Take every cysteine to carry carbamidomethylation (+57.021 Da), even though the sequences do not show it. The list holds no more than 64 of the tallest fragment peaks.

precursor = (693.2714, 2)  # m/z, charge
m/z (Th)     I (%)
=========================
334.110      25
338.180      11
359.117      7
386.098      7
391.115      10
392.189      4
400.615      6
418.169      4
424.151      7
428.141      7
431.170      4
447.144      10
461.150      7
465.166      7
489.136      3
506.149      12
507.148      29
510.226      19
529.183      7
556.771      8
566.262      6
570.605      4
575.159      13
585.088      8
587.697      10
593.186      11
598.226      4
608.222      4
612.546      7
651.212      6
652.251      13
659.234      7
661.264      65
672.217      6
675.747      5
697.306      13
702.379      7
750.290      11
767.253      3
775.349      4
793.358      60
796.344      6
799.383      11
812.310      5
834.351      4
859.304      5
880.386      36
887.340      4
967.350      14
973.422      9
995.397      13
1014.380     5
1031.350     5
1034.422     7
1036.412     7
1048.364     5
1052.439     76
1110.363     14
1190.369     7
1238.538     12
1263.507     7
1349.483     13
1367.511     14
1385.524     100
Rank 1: M[+15.9949]GEGDSPWGDYR, good
Modifications: oxidation on M1 | Molecular formula: C58H80N16O22S | Theoretical neutral mass: 1384.5354 Da | Explained intensity: 35% | Neutral mass: 1384.528 Da | Residues whose order the peaks leave open: M1-E3, P7-W8, G9-D10, Y11-R12
Labelled peaks:
mz,ion
334.110,b3+
338.180,y2+
359.117,internal GEGD
506.149,b5+
510.226,y4+
529.183,b6-CH4SO+
593.186,b6+
672.217,b7-H2O+
775.349,y6-H2O+
793.358,y6+
880.386,y7+
995.397,y8+
1034.422,y9-H2O+
1048.364,b10+
1052.439,y9+

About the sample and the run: Digestion of the proteins employed trypsin. Instrument of acquisition: timsTOF Pro.